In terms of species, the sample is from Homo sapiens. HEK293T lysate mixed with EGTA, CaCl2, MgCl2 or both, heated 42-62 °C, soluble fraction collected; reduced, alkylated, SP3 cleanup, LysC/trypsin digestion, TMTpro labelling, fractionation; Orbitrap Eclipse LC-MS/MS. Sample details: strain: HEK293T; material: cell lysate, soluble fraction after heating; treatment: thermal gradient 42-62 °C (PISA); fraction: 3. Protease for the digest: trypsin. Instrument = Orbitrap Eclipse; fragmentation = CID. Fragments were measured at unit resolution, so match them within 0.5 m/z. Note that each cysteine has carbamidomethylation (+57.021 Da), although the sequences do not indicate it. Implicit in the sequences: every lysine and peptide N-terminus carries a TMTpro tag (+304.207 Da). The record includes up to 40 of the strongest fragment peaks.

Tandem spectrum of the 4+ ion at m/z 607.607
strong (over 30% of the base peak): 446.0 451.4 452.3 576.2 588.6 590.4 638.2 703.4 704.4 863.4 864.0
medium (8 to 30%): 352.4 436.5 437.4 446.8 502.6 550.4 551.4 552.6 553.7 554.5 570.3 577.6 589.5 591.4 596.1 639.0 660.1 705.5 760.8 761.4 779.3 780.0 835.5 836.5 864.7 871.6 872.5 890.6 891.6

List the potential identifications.
EVGIPAPNAVATLPDNIK (confidence 99%)

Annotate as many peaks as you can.
| m/z | ion |
|---|---|
| 703.4 | b4 |
| 451.4 | y1 |
| 446.0 | y5^2+ |
| 863.4 | y14^2+ |
| 590.4 | b3 |
| 638.2 | y9^2+ |
| 588.6 | y8^2+ |
| 452.3 | y1 isotope |
| 779.3 | y12^2+ |
| 502.6 | y6^2+ |
| 591.4 | b3 isotope |
| 872.5 | y5-18 |
| 890.6 | y5 |
| 871.6 | b6 |
| 577.6 | b9^2+ |